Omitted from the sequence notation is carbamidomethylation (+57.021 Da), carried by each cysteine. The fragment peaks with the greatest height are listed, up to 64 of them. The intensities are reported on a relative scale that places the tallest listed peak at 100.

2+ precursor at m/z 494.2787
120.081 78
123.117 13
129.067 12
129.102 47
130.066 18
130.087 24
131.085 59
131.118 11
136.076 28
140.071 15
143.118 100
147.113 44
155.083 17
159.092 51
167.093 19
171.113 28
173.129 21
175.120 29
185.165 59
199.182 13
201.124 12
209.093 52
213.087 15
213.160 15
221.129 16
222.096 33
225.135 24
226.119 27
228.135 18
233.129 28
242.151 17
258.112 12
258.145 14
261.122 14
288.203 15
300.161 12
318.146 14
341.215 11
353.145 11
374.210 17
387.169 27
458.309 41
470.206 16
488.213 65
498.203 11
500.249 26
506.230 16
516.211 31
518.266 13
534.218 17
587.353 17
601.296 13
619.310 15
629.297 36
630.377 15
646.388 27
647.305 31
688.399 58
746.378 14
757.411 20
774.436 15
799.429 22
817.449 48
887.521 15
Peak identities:
m/z 175.120: y1
m/z 288.203: y2
m/z 458.309: y4
m/z 587.353: y5
m/z 688.399: y6
m/z 817.449: y7
m/z 171.113: b2
m/z 799.429: y7-H2O
m/z 143.118: a2
Top candidate: GLETEGLLR (confident)
PTMs: none | Mass error: +3.2 ppm | Matched intensity: 21% | Backbone bonds with an ion: 6 of 8 | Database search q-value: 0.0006 | Precursor neutral mass: 986.543 Da

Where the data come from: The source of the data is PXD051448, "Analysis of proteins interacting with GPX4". In terms of species, the sample is from Homo sapiens. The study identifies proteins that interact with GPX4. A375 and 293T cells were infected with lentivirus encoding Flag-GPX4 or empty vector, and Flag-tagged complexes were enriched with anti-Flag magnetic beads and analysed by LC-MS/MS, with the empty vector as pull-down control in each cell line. Experimental condition: strain: A375; material: cell lysate; genotype: overexpression of Flag-GPX4; extract: anti-Flag immunoprecipitation. Cleaved with trypsin. Acquisition: HCD on LTQ Orbitrap.